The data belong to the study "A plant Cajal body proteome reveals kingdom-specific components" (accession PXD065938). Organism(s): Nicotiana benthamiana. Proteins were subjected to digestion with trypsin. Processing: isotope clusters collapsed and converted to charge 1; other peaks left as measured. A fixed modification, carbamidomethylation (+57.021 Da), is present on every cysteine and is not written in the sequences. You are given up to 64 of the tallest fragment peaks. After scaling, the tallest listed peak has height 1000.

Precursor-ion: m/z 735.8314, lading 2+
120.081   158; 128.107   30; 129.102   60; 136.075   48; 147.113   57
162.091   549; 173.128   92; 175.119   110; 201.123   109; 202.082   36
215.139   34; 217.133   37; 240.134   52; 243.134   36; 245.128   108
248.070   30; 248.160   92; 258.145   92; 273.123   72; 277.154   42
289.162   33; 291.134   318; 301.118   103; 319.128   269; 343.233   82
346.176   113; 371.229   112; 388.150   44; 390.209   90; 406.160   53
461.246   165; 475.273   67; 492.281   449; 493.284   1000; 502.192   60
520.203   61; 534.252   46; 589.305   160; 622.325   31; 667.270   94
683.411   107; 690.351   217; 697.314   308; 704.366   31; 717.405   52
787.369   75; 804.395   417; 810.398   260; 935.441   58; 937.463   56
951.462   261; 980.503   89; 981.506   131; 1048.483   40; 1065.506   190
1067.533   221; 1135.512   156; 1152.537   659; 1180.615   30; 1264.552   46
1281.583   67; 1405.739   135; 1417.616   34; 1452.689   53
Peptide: [Acetyl]-FESNFNTQATNR, 0.85
Molecular formula: C62H91N19O23 | Calculated mass: 1469.6535 Da | Explained intensity: 50% | Bonds covered: 11 of 11 | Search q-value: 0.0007 | Neutral mass: 1469.648 Da | Residues whose order the peaks leave open: none
Marked peaks: 120.081 F immonium | 162.091 a1 | 175.119 y1 | 202.082 internal SN | 289.162 y2 | 291.134 a2 | 301.118 b2-H2O | 319.128 b2 | 388.150 b3-H2O | 390.209 y3 | 406.160 b3 | 461.246 y4 | 502.192 b4-H2O | 520.203 b4 | 589.305 y5 | 667.270 b5 | 690.351 y6 | 787.369 y7-NH3 | 804.395 y7 | 951.462 y8 | 1048.483 y9-NH3 | 1065.506 y9 | 1135.512 y10-NH3 | 1152.537 y10 | 1264.552 y11-NH3 | 1281.583 y11